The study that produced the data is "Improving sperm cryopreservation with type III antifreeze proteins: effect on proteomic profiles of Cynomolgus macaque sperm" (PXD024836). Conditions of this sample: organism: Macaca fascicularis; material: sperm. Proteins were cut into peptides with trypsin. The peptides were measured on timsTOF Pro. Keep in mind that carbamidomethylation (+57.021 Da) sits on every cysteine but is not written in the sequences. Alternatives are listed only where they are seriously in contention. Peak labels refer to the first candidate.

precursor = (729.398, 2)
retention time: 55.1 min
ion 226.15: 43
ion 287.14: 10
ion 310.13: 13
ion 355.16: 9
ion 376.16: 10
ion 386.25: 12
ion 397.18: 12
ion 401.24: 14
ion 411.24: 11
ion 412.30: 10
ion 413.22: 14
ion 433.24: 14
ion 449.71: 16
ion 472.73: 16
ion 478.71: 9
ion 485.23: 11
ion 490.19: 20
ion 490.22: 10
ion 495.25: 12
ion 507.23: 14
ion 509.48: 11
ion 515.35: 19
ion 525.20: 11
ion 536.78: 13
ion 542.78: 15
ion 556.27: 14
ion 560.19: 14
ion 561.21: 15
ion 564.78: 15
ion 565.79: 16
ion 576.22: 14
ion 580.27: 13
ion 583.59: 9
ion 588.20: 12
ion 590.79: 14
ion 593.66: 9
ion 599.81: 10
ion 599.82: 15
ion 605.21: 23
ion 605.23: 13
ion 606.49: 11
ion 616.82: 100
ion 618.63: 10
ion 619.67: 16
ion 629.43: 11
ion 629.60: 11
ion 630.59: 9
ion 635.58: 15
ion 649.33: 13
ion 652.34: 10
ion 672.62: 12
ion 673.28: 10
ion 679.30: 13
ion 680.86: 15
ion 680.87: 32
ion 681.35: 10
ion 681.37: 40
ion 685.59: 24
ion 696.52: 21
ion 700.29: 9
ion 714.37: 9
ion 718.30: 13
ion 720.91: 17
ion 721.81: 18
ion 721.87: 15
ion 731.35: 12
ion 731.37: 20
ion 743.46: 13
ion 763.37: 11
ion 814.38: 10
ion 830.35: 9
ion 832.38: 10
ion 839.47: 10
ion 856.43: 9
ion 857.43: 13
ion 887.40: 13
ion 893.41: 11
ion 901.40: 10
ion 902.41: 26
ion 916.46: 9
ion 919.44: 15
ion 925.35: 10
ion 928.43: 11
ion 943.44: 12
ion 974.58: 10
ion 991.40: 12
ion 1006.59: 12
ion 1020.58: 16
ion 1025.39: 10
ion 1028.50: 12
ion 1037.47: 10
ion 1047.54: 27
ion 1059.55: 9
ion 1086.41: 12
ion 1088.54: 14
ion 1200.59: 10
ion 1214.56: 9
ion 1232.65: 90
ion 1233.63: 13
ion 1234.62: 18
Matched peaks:
515.35,y5
743.46,y7 +DL
1020.58,y9 +YN
1232.65,y11 +PD
616.82,y11^2
680.87,y12^2 +K
226.15,b2 +PK
830.35,b7
943.44,b8 +L
599.81,b11^2 +LAA
590.79,b11-H2O^2
718.30,int. PDYNDL
681.37,y12^2 M+1
Interpretation: PKPDYNDLLAAIK
Est. probability: 99%
Modified residues: none; Calculated monoisotopic mass: 1456.7926 Da; Cleavages seen: 7 of 12; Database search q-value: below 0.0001; Neutral mass: 1456.781 Da; Stretches of unproven order: P3-D4, Y5-N6, L9-A11, I12-K13